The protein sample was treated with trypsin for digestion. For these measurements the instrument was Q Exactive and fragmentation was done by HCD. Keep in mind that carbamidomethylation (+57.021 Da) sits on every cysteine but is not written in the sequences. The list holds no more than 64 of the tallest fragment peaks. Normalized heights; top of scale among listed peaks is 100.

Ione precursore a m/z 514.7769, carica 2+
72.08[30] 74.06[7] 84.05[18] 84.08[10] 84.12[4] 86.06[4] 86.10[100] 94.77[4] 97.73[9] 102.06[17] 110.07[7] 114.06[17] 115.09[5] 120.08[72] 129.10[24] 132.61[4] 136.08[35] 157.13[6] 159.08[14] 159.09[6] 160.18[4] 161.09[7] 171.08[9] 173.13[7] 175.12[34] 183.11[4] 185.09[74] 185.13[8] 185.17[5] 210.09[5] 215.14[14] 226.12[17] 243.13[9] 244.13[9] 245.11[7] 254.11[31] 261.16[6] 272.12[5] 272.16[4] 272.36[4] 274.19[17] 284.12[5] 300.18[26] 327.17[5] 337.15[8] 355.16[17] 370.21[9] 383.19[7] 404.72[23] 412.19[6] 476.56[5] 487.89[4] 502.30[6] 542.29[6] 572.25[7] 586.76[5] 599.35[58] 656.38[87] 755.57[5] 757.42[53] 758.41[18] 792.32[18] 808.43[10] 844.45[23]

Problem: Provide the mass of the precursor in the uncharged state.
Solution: Computed: 1027.539 Da. Method: (m/z − 1.00728) × 2.

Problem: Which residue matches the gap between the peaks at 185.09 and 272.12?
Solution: It works out to 87.03, which fits serine (S) (residue mass 87.03).

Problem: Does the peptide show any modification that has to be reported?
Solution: Yes. The peptide carries the following: acetylation on the N-terminus.

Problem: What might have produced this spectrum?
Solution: (ac)-AASTGPEVVR 99%

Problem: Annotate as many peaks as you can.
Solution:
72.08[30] [Imm-V] 74.06[7] [Imm-T] 84.05[18] [Imm-E-H2O] 84.08[10] [none] 84.12[4] [none] 86.06[4] [a1] 86.10[100] [none] 94.77[4] [none] 97.73[9] [none] 102.06[17] [Imm-E] 110.07[7] [none] 114.06[17] [b1] 115.09[5] [none] 120.08[72] [none] 129.10[24] [none] 132.61[4] [none] 136.08[35] [none] 157.13[6] [none] 159.08[14] [int(AS)] 159.09[6] [none] 160.18[4] [none] 161.09[7] [none] 171.08[9] [none] 173.13[7] [none] 175.12[34] [y1] 183.11[4] [none] 185.09[74] [b2] 185.13[8] [none] 185.17[5] [none] 210.09[5] [none] 215.14[14] [none] 226.12[17] [none] 243.13[9] [none] 244.13[9] [a3] 245.11[7] [none] 254.11[31] [b3-H2O] 261.16[6] [none] 272.12[5] [b3] 272.16[4] [none] 272.36[4] [none] 274.19[17] [y2] 284.12[5] [int(GPE)] 300.18[26] [y5^2+] 327.17[5] [none] 337.15[8] [none] 355.16[17] [b4-H2O] 370.21[9] [y7-H2O^2+] 383.19[7] [int(GPEV)] 404.72[23] [none] 412.19[6] [b5-H2O] 476.56[5] [none] 487.89[4] [none] 502.30[6] [y4] 542.29[6] [none] 572.25[7] [none] 586.76[5] [none] 599.35[58] [y5] 656.38[87] [y6] 755.57[5] [none] 757.42[53] [y7] 758.41[18] [none] 792.32[18] [none] 808.43[10] [none] 844.45[23] [y8]

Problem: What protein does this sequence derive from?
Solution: Mitogen-activated protein kinase (NEMVEDRAFT_v1g116697, A7SFQ0), residues 2 to 11.